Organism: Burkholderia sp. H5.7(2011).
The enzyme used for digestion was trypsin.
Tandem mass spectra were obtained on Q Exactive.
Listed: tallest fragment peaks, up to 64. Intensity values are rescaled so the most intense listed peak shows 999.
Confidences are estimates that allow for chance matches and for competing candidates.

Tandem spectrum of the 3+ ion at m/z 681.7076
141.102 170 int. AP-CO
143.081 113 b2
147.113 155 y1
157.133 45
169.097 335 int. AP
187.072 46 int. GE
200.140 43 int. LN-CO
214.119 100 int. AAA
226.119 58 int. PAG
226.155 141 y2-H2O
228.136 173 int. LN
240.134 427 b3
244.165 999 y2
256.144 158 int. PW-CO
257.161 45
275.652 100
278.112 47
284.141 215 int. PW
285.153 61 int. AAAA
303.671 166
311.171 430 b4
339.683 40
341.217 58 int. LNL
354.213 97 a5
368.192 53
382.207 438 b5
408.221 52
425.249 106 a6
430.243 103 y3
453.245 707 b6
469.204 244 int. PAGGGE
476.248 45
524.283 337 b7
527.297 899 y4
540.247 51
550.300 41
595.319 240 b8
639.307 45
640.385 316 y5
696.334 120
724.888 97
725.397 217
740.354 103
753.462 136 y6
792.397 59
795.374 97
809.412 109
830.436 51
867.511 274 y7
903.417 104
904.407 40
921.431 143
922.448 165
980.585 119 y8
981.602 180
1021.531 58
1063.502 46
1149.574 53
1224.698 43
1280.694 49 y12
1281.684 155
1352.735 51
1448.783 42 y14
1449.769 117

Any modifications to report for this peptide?
No.

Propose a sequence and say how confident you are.
1. AAPAAAAAPAGGGELNLLPWPK (0.99)

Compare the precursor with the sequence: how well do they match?
Taking 681.7056 as the calculated m/z, the error equals +3.0 ppm.

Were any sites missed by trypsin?
No, none.